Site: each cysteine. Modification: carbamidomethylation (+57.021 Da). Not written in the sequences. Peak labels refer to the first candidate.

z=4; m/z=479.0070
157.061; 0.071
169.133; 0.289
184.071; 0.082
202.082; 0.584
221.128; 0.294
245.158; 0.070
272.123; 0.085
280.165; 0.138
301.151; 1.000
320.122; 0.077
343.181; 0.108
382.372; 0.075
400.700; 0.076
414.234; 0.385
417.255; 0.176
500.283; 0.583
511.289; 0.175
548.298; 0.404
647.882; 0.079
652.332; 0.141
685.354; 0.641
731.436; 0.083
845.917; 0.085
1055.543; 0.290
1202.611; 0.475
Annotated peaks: 417.255 (y4); 548.298 (y5 +M); 685.354 (y6 +H); 343.181 (y6²⁺); 1055.543 (y10); 1202.611 (y11 +F); 652.332 (y12²⁺ +T); 202.082 (b2 +SN); 301.151 (b3 +V); 414.234 (b4 +I); 511.289 (b5 +P); 184.071 (b2-H2O); 272.123 (GDV internal); 320.122 (FGD internal)
Proposed peptides:
#1 SNVIPVTFGDVVHMGGRK | 0.99
Modifications: none | Elemental formula: C84H137N25O24S | Calculated mass: 1911.9989 Da | Precursor error: -0.0 ppm | Share of listed intensity explained: 71% | Cleavages seen: 10 of 17 | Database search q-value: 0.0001 | Protein: Isopentenyl phosphate kinase (NVIE_008070, A0A060HED0) | Residues: 127-144 | Neutral mass: 1911.999 Da

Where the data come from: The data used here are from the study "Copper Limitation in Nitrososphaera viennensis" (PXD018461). The sample was taken from Nitrososphaera viennensis EN76. Conditions of this sample: strain: EN76; material: cells; treatment: copper limitation (TETA chelator); time: 13 days; extract: TRIzol protein extract. The sample was digested using trypsin. Spectra from Q Exactive Plus. The software merged each recognised isotope cluster into one peak at charge 1.